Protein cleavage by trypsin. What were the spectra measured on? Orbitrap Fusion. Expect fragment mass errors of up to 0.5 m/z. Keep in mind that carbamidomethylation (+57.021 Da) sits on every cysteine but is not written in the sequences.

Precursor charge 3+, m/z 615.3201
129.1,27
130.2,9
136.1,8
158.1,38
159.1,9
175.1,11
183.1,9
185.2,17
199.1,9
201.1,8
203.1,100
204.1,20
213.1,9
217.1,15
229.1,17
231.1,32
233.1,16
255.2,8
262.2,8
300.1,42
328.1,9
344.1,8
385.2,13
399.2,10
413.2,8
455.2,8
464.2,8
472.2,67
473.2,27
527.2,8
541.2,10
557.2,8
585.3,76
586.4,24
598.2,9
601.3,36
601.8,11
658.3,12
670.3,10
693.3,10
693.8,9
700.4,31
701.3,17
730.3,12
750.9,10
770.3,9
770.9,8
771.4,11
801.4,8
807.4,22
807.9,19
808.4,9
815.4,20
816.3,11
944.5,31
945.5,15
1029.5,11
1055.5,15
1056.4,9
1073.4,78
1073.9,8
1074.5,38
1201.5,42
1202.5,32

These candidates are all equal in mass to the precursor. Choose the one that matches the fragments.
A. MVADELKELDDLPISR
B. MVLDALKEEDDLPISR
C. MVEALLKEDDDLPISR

Final answer: B, MVLDALKEEDDLPISR. Matching the b and y ions to the spectrum gives 9 for A, 19 for B and 9 for C.

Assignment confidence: 0.99
Marked peaks: 175.1 is y1, 203.1 is a2, 213.1 is b2-H2O, 231.1 is b2, 262.2 is y2, 344.1 is b3, 455.2 is y4-NH3, 472.2 is y4, 473.2 is y4 isotope, 585.3 is y5, 586.4 is y5 isotope, 601.3 is y10++, 658.3 is y11++, 693.3 is y12++, 700.4 is y6, 701.3 is y6 isotope, 750.9 is y13++, 771.4 is b7, 807.4 is y14++, 815.4 is y7, 816.3 is y7 isotope, 944.5 is y8, 945.5 is y8 isotope, 1029.5 is b9, 1055.5 is y9-H2O, 1056.4 is y9-H2O isotope, 1073.4 is y9, 1201.5 is y10, 1202.5 is y10 isotope